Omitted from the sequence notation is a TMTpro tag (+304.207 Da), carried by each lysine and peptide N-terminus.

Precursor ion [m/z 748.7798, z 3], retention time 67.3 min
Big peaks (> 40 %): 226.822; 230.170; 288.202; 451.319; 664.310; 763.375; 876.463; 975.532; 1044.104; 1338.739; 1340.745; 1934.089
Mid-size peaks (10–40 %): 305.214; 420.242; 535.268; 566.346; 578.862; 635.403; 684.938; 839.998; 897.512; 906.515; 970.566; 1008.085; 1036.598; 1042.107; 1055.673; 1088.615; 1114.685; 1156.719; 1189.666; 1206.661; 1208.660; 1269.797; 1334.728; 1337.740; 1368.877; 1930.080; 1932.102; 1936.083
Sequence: DDEVIVLTGKDK (near certain)
Modifications: only the fixed ones | Theoretical neutral mass: 2243.3194 Da | Error: -0.8 ppm | Intensity explained: 50% | Backbone bonds with an ion: 10 of 11 | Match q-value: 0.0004 | Precursor neutral mass: 2243.318 Da
Peak identities:
  451.319 y1
  566.346 y2
  1055.673 y4
  1156.719 y5
  578.862 y5²⁺
  1269.797 y6
  635.403 y6²⁺
  1368.877 y7
  684.938 y7²⁺
  420.242 b1
  535.268 b2
  664.310 b3
  763.375 b4
  876.463 b5
  975.532 b6
  1088.615 b7
  1189.666 b8
  839.998 b10²⁺
  897.512 b11²⁺
  305.214 cleaved tag

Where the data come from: The digest was prepared with trypsin. The instrument in this experiment was Orbitrap Fusion Lumos.